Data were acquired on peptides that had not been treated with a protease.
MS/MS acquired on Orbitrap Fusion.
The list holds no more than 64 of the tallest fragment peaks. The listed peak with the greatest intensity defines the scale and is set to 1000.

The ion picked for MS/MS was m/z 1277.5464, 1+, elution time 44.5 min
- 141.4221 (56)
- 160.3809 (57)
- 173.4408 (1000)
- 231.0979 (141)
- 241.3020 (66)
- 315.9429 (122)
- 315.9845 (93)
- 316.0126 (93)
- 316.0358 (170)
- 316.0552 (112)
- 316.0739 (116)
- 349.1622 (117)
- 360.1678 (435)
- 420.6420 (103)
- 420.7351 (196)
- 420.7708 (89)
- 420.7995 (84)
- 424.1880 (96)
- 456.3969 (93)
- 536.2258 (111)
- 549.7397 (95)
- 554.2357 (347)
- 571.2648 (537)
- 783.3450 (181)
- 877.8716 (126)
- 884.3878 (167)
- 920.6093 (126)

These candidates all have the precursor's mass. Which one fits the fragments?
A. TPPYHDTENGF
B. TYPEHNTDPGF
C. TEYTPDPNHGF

C
Totals of matched b and y ions: 0 for A, 1 for B and 5 for C.

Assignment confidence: 0.99
Interpreted peaks: 231.0979 b2+, 349.1622 internal PNH, 360.1678 y3+, 554.2357 y5-NH3+, 571.2648 y5+, 783.3450 y7+, 884.3878 y8+